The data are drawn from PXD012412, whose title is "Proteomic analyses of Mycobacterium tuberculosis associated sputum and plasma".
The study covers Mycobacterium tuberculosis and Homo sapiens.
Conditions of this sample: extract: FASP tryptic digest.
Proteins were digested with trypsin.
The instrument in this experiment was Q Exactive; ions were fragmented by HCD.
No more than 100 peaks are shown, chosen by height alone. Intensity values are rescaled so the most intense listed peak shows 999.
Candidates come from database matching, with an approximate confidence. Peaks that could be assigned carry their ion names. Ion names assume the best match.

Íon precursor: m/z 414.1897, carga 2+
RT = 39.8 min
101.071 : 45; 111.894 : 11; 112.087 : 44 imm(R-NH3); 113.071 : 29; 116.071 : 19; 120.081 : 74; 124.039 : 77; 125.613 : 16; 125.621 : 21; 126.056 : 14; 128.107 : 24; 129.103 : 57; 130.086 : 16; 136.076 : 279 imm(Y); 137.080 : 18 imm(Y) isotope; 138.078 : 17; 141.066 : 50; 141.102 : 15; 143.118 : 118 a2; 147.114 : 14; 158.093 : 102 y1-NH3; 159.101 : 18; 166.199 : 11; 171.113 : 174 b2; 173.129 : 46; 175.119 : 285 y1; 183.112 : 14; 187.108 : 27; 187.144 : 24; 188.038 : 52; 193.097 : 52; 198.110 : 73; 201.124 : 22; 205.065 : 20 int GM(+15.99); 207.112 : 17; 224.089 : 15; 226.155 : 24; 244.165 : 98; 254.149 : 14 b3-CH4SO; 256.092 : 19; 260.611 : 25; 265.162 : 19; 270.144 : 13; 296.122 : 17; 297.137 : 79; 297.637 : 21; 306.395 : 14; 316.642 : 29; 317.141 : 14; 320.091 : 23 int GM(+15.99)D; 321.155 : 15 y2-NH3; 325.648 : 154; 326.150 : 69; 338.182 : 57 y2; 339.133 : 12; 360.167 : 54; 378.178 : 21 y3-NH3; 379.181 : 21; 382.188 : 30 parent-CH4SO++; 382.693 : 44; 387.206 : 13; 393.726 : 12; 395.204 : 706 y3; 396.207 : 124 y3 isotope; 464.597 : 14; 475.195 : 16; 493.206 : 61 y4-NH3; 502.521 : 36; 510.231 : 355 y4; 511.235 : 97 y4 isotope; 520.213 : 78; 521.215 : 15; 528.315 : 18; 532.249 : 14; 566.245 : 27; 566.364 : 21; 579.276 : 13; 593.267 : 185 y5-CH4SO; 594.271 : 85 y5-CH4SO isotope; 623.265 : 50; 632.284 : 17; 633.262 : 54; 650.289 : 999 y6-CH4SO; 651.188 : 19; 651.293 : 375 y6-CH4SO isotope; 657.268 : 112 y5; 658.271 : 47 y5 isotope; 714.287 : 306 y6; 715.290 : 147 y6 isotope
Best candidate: LGM(+15.99)DGYR
Est. probability: 99%
Competing matches: n/a
Formula: C34H54N10O12S
Precursor mass error: +0.6 ppm
Intensity explained: 70%
Backbone bonds with an ion: 6 of 6
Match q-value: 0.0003
Protein match: Lysozyme C (LYZ, P61626)
Protein's organism: Homo sapiens
Observed mass: 826.365 Da